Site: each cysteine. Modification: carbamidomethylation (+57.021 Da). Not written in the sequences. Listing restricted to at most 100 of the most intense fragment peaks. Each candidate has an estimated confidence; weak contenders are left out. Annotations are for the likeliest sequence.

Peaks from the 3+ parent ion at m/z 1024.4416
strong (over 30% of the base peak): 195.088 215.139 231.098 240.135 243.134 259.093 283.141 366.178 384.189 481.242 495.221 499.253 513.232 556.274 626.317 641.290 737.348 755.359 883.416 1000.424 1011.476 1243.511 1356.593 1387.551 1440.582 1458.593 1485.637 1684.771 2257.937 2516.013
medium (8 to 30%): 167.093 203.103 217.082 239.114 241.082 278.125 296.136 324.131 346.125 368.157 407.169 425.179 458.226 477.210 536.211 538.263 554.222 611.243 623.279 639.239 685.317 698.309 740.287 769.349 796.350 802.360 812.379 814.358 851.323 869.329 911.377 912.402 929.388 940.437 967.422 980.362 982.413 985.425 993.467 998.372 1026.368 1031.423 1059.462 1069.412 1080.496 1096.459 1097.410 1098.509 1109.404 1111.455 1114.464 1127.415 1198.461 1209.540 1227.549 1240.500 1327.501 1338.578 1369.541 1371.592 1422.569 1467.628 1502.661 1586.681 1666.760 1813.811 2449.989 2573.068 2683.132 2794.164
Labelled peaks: y4 (499.253), y5 +G (556.274), y6 +E (685.317), y7 +E (814.358), y8 +D (929.388), y9 +A (1000.424), y12 +EEE (1387.551), y13 +A (1458.593), y14 +K (1586.681), b2 +LE (243.134), b6 (626.317), b7 +E (755.359), b8 +G (812.379), b9 +A (883.416), b10 +G (940.437), b11 +A (1011.476), b12 +S (1098.509), b13 +E (1227.549), b14 +E (1356.593), b15 +E (1485.637), b17 +KA (1684.771), b18 +E (1813.811), b25 (2573.068), y4-H2O (481.242), y5-H2O (538.263), y7-H2O (796.350), y8-H2O (911.377), y9-H2O (982.413), y10-H2O (1111.455), y11-H2O (1240.500), y12-H2O (1369.541), y13-H2O (1440.582), b7-H2O (737.348), b11-H2O (993.467), b12-H2O (1080.496), b13-H2O (1209.540), b14-H2O (1338.578), b15-H2O (1467.628), b17-H2O (1666.760), b27-NH3 (2794.164), a2 (215.139), internal GH-CO (167.093), internal GH (195.088), internal ET-CO (203.103), internal SE (217.082), internal ET (231.098), internal HT (239.114), internal EE-H2O (241.082), internal EE (259.093), internal GHT-H2O (278.125), internal N[-17.0265]GK (283.141), internal GHT (296.136), internal EGH (324.131), internal SEE (346.125), internal HTE (368.157), internal TN[-17.0265]GK (384.189), internal EGHT (425.179), internal EEKA (458.226)
ID: LETN[-17.0265]GKEGAGASEEEKAEEEADEEGHTEL
Probability: 0.60
Alternative assignments: n/a
Neutral mass: 3070.303 Da

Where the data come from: The biological source of the sample is Caenorhabditis elegans. The protease used was chymotrypsin.